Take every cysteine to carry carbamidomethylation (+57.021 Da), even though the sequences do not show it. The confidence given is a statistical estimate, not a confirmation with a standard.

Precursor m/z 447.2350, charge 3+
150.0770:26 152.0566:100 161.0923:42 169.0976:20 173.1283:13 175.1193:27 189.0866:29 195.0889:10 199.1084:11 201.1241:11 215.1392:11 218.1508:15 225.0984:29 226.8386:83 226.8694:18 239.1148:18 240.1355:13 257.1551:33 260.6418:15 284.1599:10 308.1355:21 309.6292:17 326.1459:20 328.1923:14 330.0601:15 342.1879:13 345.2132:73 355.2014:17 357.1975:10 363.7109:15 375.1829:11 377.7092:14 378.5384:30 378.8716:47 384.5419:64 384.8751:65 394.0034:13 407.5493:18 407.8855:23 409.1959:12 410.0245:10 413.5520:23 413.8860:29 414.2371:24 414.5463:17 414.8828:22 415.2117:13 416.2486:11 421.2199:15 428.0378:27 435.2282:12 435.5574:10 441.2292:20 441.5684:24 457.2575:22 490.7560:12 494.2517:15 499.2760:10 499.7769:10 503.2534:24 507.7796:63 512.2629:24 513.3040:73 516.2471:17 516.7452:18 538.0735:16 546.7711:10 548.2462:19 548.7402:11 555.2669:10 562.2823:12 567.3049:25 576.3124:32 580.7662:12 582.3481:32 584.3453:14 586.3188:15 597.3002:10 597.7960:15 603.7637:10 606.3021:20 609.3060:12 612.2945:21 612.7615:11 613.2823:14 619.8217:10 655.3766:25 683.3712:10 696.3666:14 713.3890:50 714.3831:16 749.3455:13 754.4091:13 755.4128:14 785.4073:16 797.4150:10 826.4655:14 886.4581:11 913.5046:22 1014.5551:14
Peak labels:
mz,ion
345.2132,y3
416.2486,y4
513.3040,y5
257.1551,y5 2+
584.3453,y6
655.3766,y7
328.1923,y7 2+
619.8217,y12 2+
413.5520,y12 3+
199.1084,y2-H2O
284.1599,y6-NH3 2+
441.2292,prec-H2O 3+
413.8860,y12 3+ isotope
Proposed peptides: {"TEQTQPAAPAKPT": "99%"}
Elemental formula: C57H94N16O21; Monoisotopic mass: 1338.6779 Da; Error: +3.9 ppm; Matched intensity: 16%; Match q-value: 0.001; Protein match: Protein-export membrane protein SecG (secG, P0AGA1); Protein positions: 93-105

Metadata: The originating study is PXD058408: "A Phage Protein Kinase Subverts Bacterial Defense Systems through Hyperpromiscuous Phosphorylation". Sample origin: Escherichia coli. Sample details: material: cells. The peptides result from digestion with trypsin. Fragmented using HCD.